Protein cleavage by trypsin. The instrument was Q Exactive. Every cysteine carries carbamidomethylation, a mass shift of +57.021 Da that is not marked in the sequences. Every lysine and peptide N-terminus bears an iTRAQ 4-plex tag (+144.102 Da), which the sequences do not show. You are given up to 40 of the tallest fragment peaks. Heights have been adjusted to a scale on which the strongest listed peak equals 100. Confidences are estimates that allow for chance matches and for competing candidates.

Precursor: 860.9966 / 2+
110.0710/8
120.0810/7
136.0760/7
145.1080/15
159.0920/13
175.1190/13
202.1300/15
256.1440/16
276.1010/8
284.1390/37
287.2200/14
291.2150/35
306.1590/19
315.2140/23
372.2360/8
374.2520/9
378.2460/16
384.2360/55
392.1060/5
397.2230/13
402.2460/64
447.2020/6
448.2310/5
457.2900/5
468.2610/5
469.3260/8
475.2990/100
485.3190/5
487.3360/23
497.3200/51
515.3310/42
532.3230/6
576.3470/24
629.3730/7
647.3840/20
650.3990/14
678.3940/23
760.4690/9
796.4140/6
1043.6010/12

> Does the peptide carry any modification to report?
No modifications to list.

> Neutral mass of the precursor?
1719.979 Da, which is the difference m/z − 1.00728 multiplied by 2.

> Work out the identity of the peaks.
mz,ion
136.0760,imm. Y
145.1080,tag ion
159.0920,imm. W
202.1300,b(1)
256.1440,int(PW-CO)
284.1390,int(PW)
287.2200,a(2)
291.2150,y(1)
315.2140,b(2)
374.2520,a(3)
378.2460,y(2)
384.2360,b(3)-H2O
397.2230,int(PWI)
402.2460,b(3)
447.2020,int(YPW)
457.2900,y(3)-H2O
468.2610,int(PWIA)
475.2990,y(3)
487.3360,a(4)
497.3200,b(4)-H2O
515.3310,b(4)
576.3470,y(4)
629.3730,y(5)-H2O
647.3840,y(5)
650.3990,a(5)
678.3940,b(5)
760.4690,y(6)
1043.6010,y(8)

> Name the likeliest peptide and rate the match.
  GLSLYPWIATPSK (99%)

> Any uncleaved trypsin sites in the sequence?
There are none.

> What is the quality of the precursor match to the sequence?
With a calculated m/z of 860.9974, the error comes to -1.0 ppm.

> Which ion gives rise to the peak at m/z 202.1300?
mz=202.1300; ion=b(1); description=the first residue (G), charge 1+

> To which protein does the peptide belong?
4930432K09Rik protein (Prr27, Q3SYJ2), residues 85 to 97.